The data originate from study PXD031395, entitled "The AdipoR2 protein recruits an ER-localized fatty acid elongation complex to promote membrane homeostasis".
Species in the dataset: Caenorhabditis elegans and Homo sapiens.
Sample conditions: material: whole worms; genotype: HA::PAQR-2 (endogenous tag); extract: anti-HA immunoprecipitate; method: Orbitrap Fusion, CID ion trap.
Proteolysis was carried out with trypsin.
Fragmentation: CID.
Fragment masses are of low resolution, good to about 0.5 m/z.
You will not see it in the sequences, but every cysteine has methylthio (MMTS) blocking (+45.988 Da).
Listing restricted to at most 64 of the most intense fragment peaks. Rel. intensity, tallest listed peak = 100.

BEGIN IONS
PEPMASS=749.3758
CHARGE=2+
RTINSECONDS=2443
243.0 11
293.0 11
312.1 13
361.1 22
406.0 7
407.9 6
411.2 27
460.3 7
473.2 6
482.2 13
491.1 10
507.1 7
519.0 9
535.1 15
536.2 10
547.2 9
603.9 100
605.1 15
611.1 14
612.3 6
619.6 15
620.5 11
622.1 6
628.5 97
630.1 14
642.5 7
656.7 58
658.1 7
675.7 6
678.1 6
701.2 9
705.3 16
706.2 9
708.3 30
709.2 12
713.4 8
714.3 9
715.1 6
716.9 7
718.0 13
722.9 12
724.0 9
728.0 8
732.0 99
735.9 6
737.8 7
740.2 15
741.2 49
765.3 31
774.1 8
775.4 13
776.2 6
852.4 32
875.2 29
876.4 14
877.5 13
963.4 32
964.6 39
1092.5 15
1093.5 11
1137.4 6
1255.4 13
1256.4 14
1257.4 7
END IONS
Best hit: LEYESTNNSVTLK, secure, 99%
Mods: none; Calculated monoisotopic mass: 1496.7359 Da; Mass error: +0.8 ppm; Explained intensity: 35%; Cleavages seen: 8 of 12; From protein: CUB domain-containing protein (clec-54, Q19226); Residues: 236-248; Residues whose order the peaks leave open: L1-E2, T11-K13
Interpreted peaks:
ion	m/z
y3+ +TLK	361.1
y4+ +V	460.3
y5+ +S	547.2
y7+ +NN	775.4
y8+ +T	876.4
y9+ +S	963.4
y9++	482.2
y10+ +E	1092.5
y11+ +Y	1255.4
y11++	628.5
b2+ +LE	243.0
b3+ +Y	406.0
b4+ +E	535.1
b5+ +S	622.1
b10+	1137.4
y9-H2O++	473.2
b6-H2O+	705.3
a4+	507.1
parent-H2O++	740.2
parent-NH3++	741.2
b6-H2O+ 13C	706.2
y7+ 13C	776.2
y10+ 13C	1093.5